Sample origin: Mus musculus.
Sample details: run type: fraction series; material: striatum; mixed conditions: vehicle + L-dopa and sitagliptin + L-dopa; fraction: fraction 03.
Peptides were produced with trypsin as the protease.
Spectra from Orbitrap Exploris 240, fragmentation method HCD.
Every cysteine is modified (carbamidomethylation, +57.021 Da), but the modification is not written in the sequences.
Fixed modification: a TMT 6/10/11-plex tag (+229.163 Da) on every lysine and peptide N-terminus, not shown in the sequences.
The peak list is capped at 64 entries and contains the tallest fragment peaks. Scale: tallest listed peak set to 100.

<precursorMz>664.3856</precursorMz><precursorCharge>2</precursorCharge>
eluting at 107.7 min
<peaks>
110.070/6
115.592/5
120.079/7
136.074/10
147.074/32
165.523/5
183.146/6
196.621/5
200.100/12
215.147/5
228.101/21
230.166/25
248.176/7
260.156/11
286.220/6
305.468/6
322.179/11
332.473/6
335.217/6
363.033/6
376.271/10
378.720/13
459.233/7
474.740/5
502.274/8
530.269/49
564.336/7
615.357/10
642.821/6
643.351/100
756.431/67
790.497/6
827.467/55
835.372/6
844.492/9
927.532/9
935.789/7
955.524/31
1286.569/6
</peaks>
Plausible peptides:
1) DNALLAQLIQ - firm
Modifications: only the fixed ones
Molecular formula: C56[13C]4H103N14[15N]O18
Error: -10.8 ppm
Protein: Syntaxin-binding protein 1 (Stxbp1, O08599)
Position in protein: 197-206
Protein's organism: Mus musculus
Observed mass: 1326.757 Da
Stretches of unproven order: D1-N2
Fragment annotation:
y1	147.074
y2	260.156
b2	459.233
b3	530.269
b4	643.351
b5	756.431
b6	827.467
b7	955.524
a3	502.274
a4	615.357
a7	927.532
int AQ	200.100
intact tag	230.166